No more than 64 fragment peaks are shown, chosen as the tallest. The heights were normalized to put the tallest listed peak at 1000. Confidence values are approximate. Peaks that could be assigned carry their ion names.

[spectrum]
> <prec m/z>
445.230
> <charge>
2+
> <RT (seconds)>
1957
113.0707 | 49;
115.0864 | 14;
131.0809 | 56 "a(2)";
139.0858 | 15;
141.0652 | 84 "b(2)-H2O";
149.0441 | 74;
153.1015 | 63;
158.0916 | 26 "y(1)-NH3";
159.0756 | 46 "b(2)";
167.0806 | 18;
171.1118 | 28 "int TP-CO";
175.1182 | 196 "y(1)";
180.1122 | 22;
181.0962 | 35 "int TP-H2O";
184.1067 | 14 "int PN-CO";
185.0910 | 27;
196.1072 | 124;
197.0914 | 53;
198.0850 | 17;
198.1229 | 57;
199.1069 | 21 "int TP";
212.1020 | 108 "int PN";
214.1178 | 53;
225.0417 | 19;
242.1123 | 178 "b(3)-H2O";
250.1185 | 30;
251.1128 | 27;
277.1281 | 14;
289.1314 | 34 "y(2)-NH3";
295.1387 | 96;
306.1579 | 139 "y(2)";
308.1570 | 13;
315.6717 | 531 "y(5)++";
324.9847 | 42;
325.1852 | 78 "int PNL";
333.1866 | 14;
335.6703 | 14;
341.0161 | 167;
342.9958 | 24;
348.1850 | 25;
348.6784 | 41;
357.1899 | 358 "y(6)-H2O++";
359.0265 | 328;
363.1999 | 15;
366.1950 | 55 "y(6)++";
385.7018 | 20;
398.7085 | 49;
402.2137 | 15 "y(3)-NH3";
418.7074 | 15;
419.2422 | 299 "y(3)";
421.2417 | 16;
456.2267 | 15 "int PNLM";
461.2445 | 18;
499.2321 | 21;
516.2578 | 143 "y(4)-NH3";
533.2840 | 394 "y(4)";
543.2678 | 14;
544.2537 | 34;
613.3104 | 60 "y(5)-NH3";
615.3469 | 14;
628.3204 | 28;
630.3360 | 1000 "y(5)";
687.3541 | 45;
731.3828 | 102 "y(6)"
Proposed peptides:
  GTTPNLMR 0.99
Share of listed intensity explained: 70% | Bonds covered: 6 of 7 | Taxon: Homo sapiens | Order not shown by the fragments: G1-T2

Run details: Origin (species): Homo sapiens. The protease here was trypsin. Fragmentation by HCD.